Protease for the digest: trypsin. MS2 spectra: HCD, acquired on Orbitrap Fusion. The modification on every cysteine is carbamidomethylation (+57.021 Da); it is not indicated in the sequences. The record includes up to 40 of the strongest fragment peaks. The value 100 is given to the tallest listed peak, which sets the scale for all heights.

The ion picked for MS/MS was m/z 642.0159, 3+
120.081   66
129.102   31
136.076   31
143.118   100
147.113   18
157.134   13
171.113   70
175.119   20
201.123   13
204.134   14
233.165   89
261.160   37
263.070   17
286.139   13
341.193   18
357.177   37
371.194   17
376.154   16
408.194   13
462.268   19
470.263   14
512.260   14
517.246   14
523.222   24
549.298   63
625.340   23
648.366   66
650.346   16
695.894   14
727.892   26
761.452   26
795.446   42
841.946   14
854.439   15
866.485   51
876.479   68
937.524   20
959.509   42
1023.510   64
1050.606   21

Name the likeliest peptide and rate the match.
AVADLGVTM[Oxidation]LAAGIGNIHGK
Chance of being right: 99%

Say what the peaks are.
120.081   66 n/a
129.102   31 y1-H2O
136.076   31 n/a
143.118   100 a2
147.113   18 y1
157.134   13 n/a
171.113   70 b2
175.119   20 n/a
201.123   13 n/a
204.134   14 y2
233.165   89 n/a
261.160   37 n/a
263.070   17 n/a
286.139   13 int VAD
341.193   18 y3
357.177   37 b4
371.194   17 n/a
376.154   16 n/a
408.194   13 n/a
462.268   19 n/a
470.263   14 b5
512.260   14 n/a
517.246   14 n/a
523.222   24 n/a
549.298   63 n/a
625.340   23 y6
648.366   66 n/a
650.346   16 n/a
695.894   14 y15-CH4SO 2+
727.892   26 y15 2+
761.452   26 n/a
795.446   42 y8
841.946   14 y17 2+
854.439   15 n/a
866.485   51 y9
876.479   68 n/a
937.524   20 y10
959.509   42 n/a
1023.510   64 n/a
1050.606   21 y11

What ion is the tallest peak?
That peak, m/z 143.118, is a2: the first 2 residues (AV), charge 1+, minus CO.

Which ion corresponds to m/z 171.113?
Ion b2 is the peak at m/z 171.113: the first 2 residues (AV), charge 1+.

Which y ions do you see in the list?
y1, y2, y3, y6, y8, y9, y10, y11, y15 and y17.

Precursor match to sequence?
Error in ppm: +0.6 (calculated m/z 642.0155).